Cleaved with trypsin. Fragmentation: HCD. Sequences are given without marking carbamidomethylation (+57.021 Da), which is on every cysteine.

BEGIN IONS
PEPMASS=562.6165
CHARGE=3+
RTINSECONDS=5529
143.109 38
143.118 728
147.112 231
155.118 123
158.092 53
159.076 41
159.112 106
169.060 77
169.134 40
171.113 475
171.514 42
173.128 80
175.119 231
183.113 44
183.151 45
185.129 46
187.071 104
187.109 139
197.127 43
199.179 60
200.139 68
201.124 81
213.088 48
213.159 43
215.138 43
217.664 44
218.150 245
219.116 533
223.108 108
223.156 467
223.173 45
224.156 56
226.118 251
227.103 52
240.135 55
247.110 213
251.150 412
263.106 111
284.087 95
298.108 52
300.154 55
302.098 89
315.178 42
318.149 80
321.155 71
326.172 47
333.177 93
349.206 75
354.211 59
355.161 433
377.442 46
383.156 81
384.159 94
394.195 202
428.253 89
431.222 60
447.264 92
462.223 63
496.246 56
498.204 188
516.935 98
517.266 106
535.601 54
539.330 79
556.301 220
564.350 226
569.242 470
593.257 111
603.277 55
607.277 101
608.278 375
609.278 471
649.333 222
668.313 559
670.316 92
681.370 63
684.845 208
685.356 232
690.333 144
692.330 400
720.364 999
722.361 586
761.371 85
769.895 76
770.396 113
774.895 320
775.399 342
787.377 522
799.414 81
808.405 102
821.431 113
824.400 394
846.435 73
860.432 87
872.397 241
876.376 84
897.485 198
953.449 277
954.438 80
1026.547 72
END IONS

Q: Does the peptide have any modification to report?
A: Yes, it is modified: oxidation on M1.

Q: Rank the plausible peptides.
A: M[Oxidation]VAAGEFREDLLYR [0.99]

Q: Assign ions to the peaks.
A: {"y1-NH3": 158.092, "y1": 175.119, "b2-CH4SO": 183.113, "a2": 219.116, "b2": 247.110, "b3": 318.149, "y2-NH3": 321.155, "y8^2": 556.301, "y4": 564.350, "b11-H2O^2": 609.278, "y10^2": 649.333, "y11^2": 684.845, "y12^2": 720.364, "y13^2": 769.895, "y13^2 13C": 770.396, "y6": 808.405}

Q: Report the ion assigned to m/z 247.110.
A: For m/z 247.110, the assignment is b2: the first 2 residues (MV), charge 1+.

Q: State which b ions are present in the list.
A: b2 and b3.

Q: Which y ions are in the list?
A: y1, y4, y6, y8, y10, y11, y12 and y13.

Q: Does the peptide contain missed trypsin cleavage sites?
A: Missed cleavages: 1; C-terminal to R8.